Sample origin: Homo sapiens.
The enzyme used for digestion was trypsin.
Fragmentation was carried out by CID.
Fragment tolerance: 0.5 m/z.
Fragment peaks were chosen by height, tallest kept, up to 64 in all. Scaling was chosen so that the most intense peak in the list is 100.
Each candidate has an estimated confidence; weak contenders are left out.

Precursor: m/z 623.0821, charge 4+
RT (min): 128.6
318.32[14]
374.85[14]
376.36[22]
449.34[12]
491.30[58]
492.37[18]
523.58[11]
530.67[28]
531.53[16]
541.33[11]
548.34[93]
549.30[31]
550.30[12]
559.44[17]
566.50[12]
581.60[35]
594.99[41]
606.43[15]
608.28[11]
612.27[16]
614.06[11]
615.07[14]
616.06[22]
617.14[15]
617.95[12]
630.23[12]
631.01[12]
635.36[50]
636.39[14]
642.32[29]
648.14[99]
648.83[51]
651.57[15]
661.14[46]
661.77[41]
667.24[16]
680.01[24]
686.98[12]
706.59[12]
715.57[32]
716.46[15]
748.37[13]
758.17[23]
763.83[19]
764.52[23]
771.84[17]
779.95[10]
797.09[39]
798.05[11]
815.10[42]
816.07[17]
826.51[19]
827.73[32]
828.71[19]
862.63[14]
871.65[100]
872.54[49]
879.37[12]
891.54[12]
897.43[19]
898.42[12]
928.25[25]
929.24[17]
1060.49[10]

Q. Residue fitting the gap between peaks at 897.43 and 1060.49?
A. The match is tyrosine (Y): gap 163.06, residue mass 163.06.

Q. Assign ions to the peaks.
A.
y1	376.36
y2	491.30
y3	548.34
y4	635.36
y4^2	318.32
y5	748.37
y5^2	374.85
y9^2	566.50
y10^2	616.06
y11^2	651.57
y12^2	686.98
y13^2	715.57
y14^2	797.09
b9	897.43
b10	1060.49
b11^2	559.44
b12^2	594.99
b13^2	630.23
b14^2	680.01
b17^2	815.10
b18^2	871.65
b19^2	928.25
b18-H2O^2	862.63
y2 isotope	492.37
y3 isotope	549.30
y4 isotope	636.39
b9 isotope	898.42

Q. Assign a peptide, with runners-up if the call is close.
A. SINPDEAVAYGAAVQAAILSGDK(+229.16)
Match probability: 99%

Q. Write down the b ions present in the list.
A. b9, b10, b11, b12, b13, b14, b17, b18 and b19.

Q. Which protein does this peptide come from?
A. Heat shock cognate 71 kDa protein (HSPA8, P11142), residues 362 to 384.

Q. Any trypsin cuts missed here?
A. No, none.

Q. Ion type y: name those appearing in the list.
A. y1, y2, y3, y4, y5, y9, y10, y11, y12, y13 and y14.